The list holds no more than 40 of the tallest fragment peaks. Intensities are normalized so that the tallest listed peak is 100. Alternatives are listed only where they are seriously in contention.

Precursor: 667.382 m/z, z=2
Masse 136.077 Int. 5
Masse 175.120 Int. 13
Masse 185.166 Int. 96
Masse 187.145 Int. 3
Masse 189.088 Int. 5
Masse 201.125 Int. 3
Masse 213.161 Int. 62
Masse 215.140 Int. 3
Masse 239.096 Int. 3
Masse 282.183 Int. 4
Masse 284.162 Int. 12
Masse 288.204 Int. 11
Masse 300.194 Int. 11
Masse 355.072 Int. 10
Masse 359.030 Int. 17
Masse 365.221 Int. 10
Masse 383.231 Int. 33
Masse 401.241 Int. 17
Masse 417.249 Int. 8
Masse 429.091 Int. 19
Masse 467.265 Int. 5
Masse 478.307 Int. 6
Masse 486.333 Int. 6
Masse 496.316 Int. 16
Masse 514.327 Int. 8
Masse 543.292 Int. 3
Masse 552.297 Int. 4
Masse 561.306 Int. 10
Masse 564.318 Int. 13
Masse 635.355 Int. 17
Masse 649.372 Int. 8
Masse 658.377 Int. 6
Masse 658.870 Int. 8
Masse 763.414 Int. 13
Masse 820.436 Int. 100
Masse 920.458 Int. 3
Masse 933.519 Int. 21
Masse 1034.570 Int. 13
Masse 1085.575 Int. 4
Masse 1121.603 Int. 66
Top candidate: VISTIGQAFELR (0.99)
Modified residues: none
Formula: C60H100N16O18
Matched intensity: 85%
Peak assignments: 820.436 -> y7, 185.166 -> a2, 1121.603 -> y10, 213.161 -> b2, 383.231 -> b4-H2O, 933.519 -> y8, 401.241 -> b4, 635.355 -> y5, 496.316 -> b5-H2O, 564.318 -> y4, 1034.570 -> y9, 175.120 -> y1, 763.414 -> y6, 300.194 -> b3, 288.204 -> y2, 561.306 -> y10^2, 514.327 -> b5, 417.249 -> y3, 658.870 -> precursor-NH3^2, 486.333 -> a5, 658.377 -> precursor-H2O^2, 189.088 -> ST internal, 467.265 -> y8^2, 282.183 -> b3-H2O, 552.297 -> y10-H2O^2, 201.125 -> IS internal, 215.140 -> TI internal, 187.145 -> TI-CO internal

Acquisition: The sample was sourced from Homo sapiens. The data were collected using HCD fragmentation.